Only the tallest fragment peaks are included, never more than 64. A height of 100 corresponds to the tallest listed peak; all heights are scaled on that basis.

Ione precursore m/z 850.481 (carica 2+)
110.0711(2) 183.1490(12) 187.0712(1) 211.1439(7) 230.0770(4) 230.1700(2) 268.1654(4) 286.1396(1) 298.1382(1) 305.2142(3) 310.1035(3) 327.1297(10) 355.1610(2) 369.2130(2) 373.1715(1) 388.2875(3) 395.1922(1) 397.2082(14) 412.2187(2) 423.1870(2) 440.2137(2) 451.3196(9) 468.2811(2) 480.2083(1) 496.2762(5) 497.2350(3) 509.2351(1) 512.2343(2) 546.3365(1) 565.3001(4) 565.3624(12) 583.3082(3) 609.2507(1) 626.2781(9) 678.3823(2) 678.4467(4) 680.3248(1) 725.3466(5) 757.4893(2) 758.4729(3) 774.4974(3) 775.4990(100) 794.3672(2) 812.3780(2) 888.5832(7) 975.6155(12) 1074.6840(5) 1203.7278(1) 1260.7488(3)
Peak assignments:
451.3196	y1
565.3624	y2
678.4467	y3
775.4990	y4
888.5832	y5
975.6155	y6
1074.6840	y7
1203.7278	y8
1260.7488	y9
230.0770	b2
327.1297	b3
440.2137	b4
497.2350	b5
626.2781	b6
725.3466	b7
812.3780	b8
757.4893	y4-H2O
758.4729	y4-NH3
310.1035	b3-NH3
423.1870	b4-NH3
480.2083	b5-NH3
609.2507	b6-NH3
794.3672	b8-H2O
412.2187	a4
183.1490	int. PI-CO
187.0712	int. GE
211.1439	int. PI
268.1654	int. PIG
286.1396	int. GEV
373.1715	int. GEVS
397.2082	int. PIGE
496.2762	int. PIGEV
583.3082	int. PIGEVS
305.2142	cleaved tag
Best match: NDPIGEVSIPLNK(tmtpro)
Confidence: confident
Other possibilities: n/a
Formula: C69[13C]7H127N17[15N]2O24
Matched intensity: 89%
Bonds covered: 11 of 12
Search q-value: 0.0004
Measured neutral mass: 1698.947 Da

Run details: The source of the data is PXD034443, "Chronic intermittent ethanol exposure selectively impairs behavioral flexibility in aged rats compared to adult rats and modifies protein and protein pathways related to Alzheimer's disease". This sample is of Rattus norvegicus origin. The peptides result from digestion with trypsin. Spectrometer: Q Exactive HF.